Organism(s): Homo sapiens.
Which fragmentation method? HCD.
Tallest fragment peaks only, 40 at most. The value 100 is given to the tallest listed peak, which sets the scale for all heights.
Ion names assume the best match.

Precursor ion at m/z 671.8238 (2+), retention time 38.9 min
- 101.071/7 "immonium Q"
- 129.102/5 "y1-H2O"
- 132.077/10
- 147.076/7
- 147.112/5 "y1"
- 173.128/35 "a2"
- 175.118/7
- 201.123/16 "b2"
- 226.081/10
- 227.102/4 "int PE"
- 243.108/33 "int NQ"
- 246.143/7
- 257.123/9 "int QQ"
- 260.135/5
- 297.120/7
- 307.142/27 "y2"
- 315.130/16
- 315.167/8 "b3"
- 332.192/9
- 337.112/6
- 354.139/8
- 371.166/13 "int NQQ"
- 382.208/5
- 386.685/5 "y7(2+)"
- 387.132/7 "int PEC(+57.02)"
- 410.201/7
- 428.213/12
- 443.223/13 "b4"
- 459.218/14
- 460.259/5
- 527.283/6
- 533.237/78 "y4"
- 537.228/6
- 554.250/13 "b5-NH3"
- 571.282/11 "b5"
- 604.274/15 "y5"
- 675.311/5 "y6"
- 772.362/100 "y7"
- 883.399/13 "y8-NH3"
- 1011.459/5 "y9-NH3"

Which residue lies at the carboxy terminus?
That is lysine (K).

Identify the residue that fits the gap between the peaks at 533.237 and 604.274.
Subtraction gives 71.037, which matches the residue mass of alanine (A) (71.037).

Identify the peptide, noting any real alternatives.
SLNQQPAAPEC(+57.02)K
Reliability: 0.99